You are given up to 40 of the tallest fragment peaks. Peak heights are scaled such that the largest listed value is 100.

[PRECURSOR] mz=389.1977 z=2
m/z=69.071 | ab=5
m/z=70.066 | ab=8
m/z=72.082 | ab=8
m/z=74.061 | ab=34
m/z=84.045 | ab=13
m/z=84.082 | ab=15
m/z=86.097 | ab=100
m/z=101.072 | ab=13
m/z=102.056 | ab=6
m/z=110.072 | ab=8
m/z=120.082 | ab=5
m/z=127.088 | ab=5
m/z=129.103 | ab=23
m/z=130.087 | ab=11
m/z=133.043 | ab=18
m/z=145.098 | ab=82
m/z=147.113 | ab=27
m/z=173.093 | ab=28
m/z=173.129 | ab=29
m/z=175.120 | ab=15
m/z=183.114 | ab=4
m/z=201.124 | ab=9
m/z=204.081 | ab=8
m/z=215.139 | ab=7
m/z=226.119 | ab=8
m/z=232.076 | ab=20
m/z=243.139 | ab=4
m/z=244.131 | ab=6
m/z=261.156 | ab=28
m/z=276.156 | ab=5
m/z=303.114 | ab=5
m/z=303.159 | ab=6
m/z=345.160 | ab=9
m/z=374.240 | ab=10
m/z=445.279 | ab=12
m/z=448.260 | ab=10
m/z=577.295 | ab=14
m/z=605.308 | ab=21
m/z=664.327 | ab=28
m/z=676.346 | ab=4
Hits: {"TAC[Carbamidomethyl]AINK": "fairly confident, 90%"}
Elemental formula: C31H56N10O11S; Theoretical neutral mass: 776.3851 Da; Mass error: -5.4 ppm; Explained intensity: 70%; Cleavages seen: 6 of 6; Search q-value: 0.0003; Measured neutral mass: 776.381 Da; Stretches of unproven order: none
Labelled peaks:
  86.097 immonium L/I
  145.098 a2
  74.061 a1
  261.156 y2
  173.093 b2
  147.113 y1
  129.103 y1-18
  605.308 y5
  232.076 int(AC[Carbamidomethyl])
  133.043 immonium C(cam)
  84.082 immonium K-17
  445.279 y4
  130.087 y1-17
  374.240 y3
  345.160 int(C[Carbamidomethyl]AI)
  204.081 int(AC[Carbamidomethyl]-28)
  303.159 y5^2+
  244.131 y2-17
  303.114 int(AC[Carbamidomethyl]A)
  676.346 y6

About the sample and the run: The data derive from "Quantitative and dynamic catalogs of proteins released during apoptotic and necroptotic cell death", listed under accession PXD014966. Species sampled: Homo sapiens. Conditions of this sample: time: 7 h; method: label-free. Digestion: trypsin. The fragmentation method was HCD.